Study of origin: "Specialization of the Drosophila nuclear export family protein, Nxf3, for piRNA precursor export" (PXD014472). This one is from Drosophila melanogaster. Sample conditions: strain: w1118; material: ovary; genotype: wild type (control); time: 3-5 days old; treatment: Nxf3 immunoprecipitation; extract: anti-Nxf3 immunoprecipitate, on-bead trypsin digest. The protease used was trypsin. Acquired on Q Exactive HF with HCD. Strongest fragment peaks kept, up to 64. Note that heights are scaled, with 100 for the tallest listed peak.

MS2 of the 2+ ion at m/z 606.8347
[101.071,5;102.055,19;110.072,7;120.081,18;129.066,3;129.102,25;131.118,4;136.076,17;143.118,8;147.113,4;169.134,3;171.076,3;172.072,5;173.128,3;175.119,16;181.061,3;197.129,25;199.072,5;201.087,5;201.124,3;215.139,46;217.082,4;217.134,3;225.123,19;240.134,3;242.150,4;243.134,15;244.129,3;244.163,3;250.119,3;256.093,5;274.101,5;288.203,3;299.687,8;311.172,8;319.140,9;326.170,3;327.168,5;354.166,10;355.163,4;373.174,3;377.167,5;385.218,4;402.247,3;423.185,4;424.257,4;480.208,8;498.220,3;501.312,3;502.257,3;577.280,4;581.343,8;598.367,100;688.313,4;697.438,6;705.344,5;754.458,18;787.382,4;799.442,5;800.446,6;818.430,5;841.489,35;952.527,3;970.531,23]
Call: ELESGVPVNLR
Assignment confidence: 99%
Other contenders: none in contention
Mods: none | Elemental formula: C52H89N15O18 | Matched intensity: 67% | Cleavages seen: 9 of 10 | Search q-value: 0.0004 | Protein: Thioredoxin-like protein TXL (Txl, Q7KMR7) | Location: 222-232 | Taxon: Drosophila melanogaster | Measured neutral mass: 1211.655 Da | Residues whose order the peaks leave open: E1-L2
Explained peaks:
[101.071,5 unassigned;102.055,19 a1;110.072,7 unassigned;120.081,18 unassigned;129.066,3 unassigned;129.102,25 unassigned;131.118,4 unassigned;136.076,17 unassigned;143.118,8 unassigned;147.113,4 unassigned;169.134,3 internal VP-CO;171.076,3 unassigned;172.072,5 unassigned;173.128,3 unassigned;175.119,16 y1;181.061,3 unassigned;197.129,25 internal VP;199.072,5 internal ES-H2O;201.087,5 unassigned;201.124,3 unassigned;215.139,46 a2;217.082,4 internal ES;217.134,3 unassigned;225.123,19 b2-H2O;240.134,3 unassigned;242.150,4 unassigned;243.134,15 b2;244.129,3 internal SGV;244.163,3 unassigned;250.119,3 unassigned;256.093,5 internal ESG-H2O;274.101,5 internal ESG;288.203,3 y2;299.687,8 y5(2+);311.172,8 internal PVN;319.140,9 unassigned;326.170,3 unassigned;327.168,5 unassigned;354.166,10 b3-H2O;355.163,4 unassigned;373.174,3 internal ESGV;377.167,5 unassigned;385.218,4 y3-NH3;402.247,3 y3;423.185,4 unassigned;424.257,4 internal PVNL;480.208,8 unassigned;498.220,3 b5-H2O;501.312,3 y4;502.257,3 unassigned;577.280,4 unassigned;581.343,8 y5-NH3;598.367,100 y5;688.313,4 unassigned;697.438,6 y6;705.344,5 unassigned;754.458,18 y7;787.382,4 unassigned;799.442,5 unassigned;800.446,6 unassigned;818.430,5 unassigned;841.489,35 y8;952.527,3 y9-H2O;970.531,23 y9]